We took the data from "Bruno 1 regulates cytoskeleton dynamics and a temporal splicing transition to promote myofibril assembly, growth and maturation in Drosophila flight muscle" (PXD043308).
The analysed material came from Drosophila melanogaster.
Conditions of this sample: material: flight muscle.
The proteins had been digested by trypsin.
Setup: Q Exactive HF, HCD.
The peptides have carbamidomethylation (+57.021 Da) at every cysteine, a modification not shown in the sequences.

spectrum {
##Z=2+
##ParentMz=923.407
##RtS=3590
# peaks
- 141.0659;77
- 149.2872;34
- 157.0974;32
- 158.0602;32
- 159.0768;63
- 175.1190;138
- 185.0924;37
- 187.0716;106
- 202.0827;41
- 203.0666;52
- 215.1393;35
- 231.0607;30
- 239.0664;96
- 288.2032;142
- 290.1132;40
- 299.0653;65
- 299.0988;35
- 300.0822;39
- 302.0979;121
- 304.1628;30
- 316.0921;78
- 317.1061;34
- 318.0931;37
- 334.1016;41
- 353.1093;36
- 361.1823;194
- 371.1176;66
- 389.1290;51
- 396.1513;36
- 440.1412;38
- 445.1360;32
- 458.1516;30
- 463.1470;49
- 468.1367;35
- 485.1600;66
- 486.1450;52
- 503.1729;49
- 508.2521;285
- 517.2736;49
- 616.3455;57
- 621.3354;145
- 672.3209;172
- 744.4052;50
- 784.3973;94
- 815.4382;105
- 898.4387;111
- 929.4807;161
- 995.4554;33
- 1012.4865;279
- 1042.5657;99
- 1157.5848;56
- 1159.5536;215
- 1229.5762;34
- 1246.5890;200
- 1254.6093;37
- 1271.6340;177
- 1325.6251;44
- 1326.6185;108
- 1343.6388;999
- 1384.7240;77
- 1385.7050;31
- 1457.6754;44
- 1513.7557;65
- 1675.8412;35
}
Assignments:
m/z 1343.6388: y(11)
m/z 508.2521: y(4)
m/z 1012.4865: y(8)
m/z 1159.5536: y(9)
m/z 1246.5890: y(10)
m/z 361.1823: y(3)
m/z 672.3209: y(11)++
m/z 621.3354: y(5)
m/z 175.1190: y(1)
m/z 302.0979: b(3)
m/z 898.4387: y(7)
m/z 1326.6185: y(11)-NH3
m/z 187.0716: b(2)
m/z 784.3973: y(6)
m/z 485.1600: b(5)-H2O
m/z 371.1176: b(4)-H2O
m/z 159.0768: a(2)
m/z 203.0666: internal-DS
m/z 486.1450: b(5)-NH3
m/z 389.1290: b(4)
m/z 503.1729: b(5)
m/z 1457.6754: y(12)
m/z 1325.6251: y(11)-H2O
m/z 202.0827: internal-SN
m/z 300.0822: internal-DDS-H2O
m/z 318.0931: internal-DDS
m/z 185.0924: internal-PS
m/z 995.4554: y(8)-NH3
m/z 157.0974: internal-PS-CO
m/z 304.1628: y(2)
m/z 231.0607: internal-DD
Proposed peptides:
- ADDSNPSFNNYIFGER, probability 0.99
Explained intensity: 66%
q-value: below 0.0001